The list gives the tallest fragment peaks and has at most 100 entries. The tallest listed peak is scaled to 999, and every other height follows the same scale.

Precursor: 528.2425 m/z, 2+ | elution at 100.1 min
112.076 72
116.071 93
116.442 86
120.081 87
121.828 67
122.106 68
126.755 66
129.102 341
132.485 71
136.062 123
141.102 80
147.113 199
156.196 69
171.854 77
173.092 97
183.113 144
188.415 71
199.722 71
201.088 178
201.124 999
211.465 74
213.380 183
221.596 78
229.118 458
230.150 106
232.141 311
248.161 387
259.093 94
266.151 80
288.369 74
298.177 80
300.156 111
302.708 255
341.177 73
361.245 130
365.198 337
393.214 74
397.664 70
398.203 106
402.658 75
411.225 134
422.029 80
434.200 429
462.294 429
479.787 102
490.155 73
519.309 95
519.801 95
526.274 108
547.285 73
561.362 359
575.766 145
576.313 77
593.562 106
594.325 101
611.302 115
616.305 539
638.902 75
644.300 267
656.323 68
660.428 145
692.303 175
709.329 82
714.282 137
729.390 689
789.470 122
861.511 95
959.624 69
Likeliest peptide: DLLS[Phospho]ISDGR
How sure: 0.99
Modifications: phosphorylation on S4 | Theoretical neutral mass: 1054.4696 Da | Mass error: +0.8 ppm | Matched intensity: 37% | Bonds covered: 5 of 8 | Protein: Myeloid leukemia factor 1 (MLF1, P58340) | Protein positions: 40-48 | Protein's organism: Homo sapiens | Order taken from the database: D1-L2, S6-D7, G8-R9
What each peak is:
| m/z | ion |
|---|---|
| 232.141 | y2 |
| 434.200 | y4 |
| 547.285 | y5 |
| 714.282 | y6 |
| 229.118 | b2 |
| 616.305 | y6-H3PO4 |
| 729.390 | y7-H3PO4 |
| 365.198 | y7-H3PO4^2 |
| 411.225 | b4-H3PO4 |
| 201.124 | a2 |

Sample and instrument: The material is from Homo sapiens. Sample conditions: material: brain tissue, hippocampal formation; clinical group: Alzheimer's disease (Braak stage III-IV); extract: Fe(III)-IMAC phosphopeptide enrichment. Enzyme used for proteolysis: trypsin. The mass spectrometer used was Q Exactive HF, with HCD as the fragmentation method.